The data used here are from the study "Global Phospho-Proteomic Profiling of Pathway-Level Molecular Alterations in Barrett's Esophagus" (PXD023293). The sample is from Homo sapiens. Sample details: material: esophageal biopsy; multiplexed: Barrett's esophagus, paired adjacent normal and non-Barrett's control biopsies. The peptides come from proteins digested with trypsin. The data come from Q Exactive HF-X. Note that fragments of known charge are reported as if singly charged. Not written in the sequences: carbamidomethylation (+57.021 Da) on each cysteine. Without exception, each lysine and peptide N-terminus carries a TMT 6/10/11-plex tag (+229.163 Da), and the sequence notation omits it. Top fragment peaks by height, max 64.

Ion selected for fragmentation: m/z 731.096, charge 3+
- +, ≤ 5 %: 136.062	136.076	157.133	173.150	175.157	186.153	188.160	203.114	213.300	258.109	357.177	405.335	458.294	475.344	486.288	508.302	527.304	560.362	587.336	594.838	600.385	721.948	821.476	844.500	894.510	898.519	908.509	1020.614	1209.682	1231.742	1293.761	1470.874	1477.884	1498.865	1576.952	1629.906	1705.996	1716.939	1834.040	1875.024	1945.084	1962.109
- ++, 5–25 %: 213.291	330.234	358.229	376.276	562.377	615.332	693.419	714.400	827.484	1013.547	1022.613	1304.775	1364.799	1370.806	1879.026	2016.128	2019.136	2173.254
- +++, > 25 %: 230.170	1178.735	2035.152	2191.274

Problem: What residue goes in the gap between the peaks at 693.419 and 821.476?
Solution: A residue mass of 128.059, that of glutamine (Q), matches the observed gap of 128.057.

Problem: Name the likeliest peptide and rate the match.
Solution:
- QQEVIADKQMSVK [almost certain, 99%]

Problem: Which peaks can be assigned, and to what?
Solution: 2191.274 -> prec, 230.170 -> intact tag, 1178.735 -> y6, 376.276 -> y1, 1013.547 -> b7, 358.229 -> b1, 714.400 -> b4, 615.332 -> b3, 1364.799 -> y8, 562.377 -> y3, 693.419 -> y4, 827.484 -> b5, 1370.806 -> b8, 330.234 -> a1, 1834.040 -> y12, 1498.865 -> b9, 1576.952 -> y10, 1716.939 -> b11, 486.288 -> b2, 1477.884 -> y9, 1629.906 -> b10, 1293.761 -> y7, 1705.996 -> y11, 908.509 -> b12^2, 821.476 -> y5, 475.344 -> y2, 1470.874 -> a9, 898.519 -> b6, 587.336 -> a3, 357.177 -> internal-QEV, 458.294 -> a2, 844.500 -> y11-18^2